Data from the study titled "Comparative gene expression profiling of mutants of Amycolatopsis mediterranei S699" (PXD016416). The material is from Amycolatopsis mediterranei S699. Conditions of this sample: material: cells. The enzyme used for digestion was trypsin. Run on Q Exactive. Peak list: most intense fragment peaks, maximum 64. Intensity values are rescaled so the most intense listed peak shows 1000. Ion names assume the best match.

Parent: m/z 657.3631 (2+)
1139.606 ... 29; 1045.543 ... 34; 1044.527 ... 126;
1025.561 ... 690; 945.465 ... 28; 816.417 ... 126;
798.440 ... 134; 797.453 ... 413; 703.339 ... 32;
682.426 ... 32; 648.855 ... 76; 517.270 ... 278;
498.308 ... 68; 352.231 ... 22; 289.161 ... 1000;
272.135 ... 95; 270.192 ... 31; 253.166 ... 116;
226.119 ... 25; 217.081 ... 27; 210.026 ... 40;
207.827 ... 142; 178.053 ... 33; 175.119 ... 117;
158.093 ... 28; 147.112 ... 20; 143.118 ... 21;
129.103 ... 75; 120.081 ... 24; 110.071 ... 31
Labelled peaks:
y1+ +R	175.119
y2+ +N	289.161
y4+ +ID	517.270
y6+ +AD	703.339
y7+ +I	816.417
y8+ +E	945.465
y9+ +V	1044.527
b2+ +LR	270.192
b4+ +VE	498.308
b6+ +IA	682.426
b7+ +D	797.453
b9+ +ID	1025.561
b10+ +N	1139.606
y1-NH3+	158.093
y2-NH3+	272.135
b2-NH3+	253.166
b3-NH3+	352.231
parent-NH3++	648.855
Top candidate: LRVEIADIDNR (prob. 99%)
Chemical formula: C55H96N18O19
Intensity explained: 84%
Cleavages seen: 8 of 10
Protein's organism: Amycolatopsis mediterranei
Residues the ladder does not order: L1-R2, I8-D9